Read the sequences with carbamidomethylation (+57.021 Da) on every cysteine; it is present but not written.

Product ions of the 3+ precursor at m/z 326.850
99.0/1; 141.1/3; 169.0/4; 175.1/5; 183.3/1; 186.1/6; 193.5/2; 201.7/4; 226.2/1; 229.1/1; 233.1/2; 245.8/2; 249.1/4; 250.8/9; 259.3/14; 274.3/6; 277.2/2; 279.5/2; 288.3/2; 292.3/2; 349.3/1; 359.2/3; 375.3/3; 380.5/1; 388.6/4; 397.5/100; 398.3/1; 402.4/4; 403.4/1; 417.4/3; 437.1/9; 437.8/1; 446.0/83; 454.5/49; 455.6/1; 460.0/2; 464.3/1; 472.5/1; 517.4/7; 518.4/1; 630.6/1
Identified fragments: 186.1 is b2, 201.7 is y3++, 259.3 is y4++, 274.3 is y2, 397.5 is y6++, 402.4 is y3, 403.4 is y3 M+1, 454.5 is y7++, 517.4 is y4, 518.4 is y4 M+1
First choice: ANYIDKVR (highly likely, 85%) or none of these (less likely, 15%)
Mods: none | Molecular formula: C43H71N13O13 | Share of listed intensity explained: 54% | Backbone bonds with an ion: 5 of 7 | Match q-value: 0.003 | Observed mass: 977.528 Da | Specificity: one end was not made by the enzyme | Residues whose order the peaks leave open: Y3-I4, V7-R8

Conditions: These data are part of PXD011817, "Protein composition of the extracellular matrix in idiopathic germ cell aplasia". Species sampled: Homo sapiens. Sample details: material: testis decellularized extracellular matrix; clinical group: idiopathic non-obstructive azoospermia; extract: urea/thiourea/CHAPS/Zwittergent solubilized ECM proteins, tryptic FASP digest. The peptides come from proteins digested with trypsin. Acquisition instrument: LTQ Orbitrap. Fragment tolerance: 0.5 m/z.